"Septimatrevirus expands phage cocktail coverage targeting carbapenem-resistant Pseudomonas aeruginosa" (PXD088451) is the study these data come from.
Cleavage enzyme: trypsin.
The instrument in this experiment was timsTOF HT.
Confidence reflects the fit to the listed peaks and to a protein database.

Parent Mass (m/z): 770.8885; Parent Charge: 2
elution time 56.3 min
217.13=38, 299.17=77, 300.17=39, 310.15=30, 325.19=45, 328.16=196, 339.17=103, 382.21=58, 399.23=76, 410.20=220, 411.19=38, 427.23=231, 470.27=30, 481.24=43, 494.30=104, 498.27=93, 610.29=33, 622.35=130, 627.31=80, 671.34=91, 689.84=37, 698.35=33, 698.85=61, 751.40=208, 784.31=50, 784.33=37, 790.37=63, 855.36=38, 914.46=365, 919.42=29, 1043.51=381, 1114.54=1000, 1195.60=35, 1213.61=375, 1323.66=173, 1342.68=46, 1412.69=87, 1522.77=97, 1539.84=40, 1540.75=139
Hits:
  GAAQVAEYEQYAIK | 99%
Mods: none | Theoretical neutral mass: 1539.7569 Da | Mass error: +3.6 ppm | Matched intensity: 84% | Bonds covered: 9 of 13 | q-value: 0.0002 | Order not shown by the fragments: G1-A2, Y11-K14
Interpreted peaks:
- y9, 1114.54
- y8, 1043.51
- y10, 1213.61
- y7, 914.46
- b5, 427.23
- b5-NH3, 410.20
- y6, 751.40
- b4, 328.16
- y11-H2O, 1323.66
- y5, 622.35
- y4, 494.30
- b6, 498.27
- y11^2, 671.34
- y12, 1412.69
- b7, 627.31
- int AQV, 299.17
- a5, 399.23
- b8, 790.37
- b6-NH3, 481.24
- a4, 300.17
- y10-H2O, 1195.60
- b7-NH3, 610.29
- y12-NH3^2, 698.35
- b4-H2O, 310.15
- a6, 470.27
- b9, 919.42